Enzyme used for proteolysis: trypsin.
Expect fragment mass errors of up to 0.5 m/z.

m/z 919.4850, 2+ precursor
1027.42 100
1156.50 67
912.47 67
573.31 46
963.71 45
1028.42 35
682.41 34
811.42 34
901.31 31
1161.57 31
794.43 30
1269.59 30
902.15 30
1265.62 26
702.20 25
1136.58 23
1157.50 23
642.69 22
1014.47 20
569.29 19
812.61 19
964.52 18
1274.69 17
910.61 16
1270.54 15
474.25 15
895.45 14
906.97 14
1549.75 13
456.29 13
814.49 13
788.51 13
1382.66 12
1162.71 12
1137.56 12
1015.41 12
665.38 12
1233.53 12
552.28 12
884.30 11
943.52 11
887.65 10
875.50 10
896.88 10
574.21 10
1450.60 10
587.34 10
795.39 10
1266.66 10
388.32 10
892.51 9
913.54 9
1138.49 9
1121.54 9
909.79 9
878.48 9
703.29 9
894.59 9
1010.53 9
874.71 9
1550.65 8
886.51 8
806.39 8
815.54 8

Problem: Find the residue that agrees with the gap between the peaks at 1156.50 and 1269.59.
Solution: gap=113.09; residue=leucine or isoleucine (L/I); residue mass=113.08

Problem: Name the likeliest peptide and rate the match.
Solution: NVLELLEDPLEGQVNR (prob. 99%)

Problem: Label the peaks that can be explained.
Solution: 388.32 is y3; 573.31 is y5; 702.20 is y6; 912.47 is y8; 1027.42 is y9; 1156.50 is y10; 1269.59 is y11; 1382.66 is y12; 456.29 is b4; 569.29 is b5; 682.41 is b6; 811.42 is b7; 1136.58 is b10; 1265.62 is b11; 1450.60 is b13; 1549.75 is b14; 895.45 is y8-NH3; 552.28 is b5-NH3; 665.38 is b6-NH3; 794.43 is b7-NH3; 910.61 is precursor-H2O(2+); 574.21 is y5 13C; 703.29 is y6 13C; 795.39 is b7-NH3 13C; 812.61 is b7 13C; 913.54 is y8 13C; 1028.42 is y9 13C; 1137.56 is b10 13C; 1157.50 is y10 13C; 1266.66 is b11 13C; 1270.54 is y11 13C; 1550.65 is b14 13C

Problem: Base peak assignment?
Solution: The peak at m/z 1027.42 is assigned to y9, which represents the last 9 residues (DPLEGQVNR), charge 1+.

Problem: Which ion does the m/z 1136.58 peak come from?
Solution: m/z: 1136.58 | Ion: b10 | Description: the first 10 residues (NVLELLEDPL), charge 1+

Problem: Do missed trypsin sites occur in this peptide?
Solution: It has none.

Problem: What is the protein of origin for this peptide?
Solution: Nuclear protein localization protein 4 homolog (A0A8W8LTG6), residues 306 to 321 (shared; other genes: 4).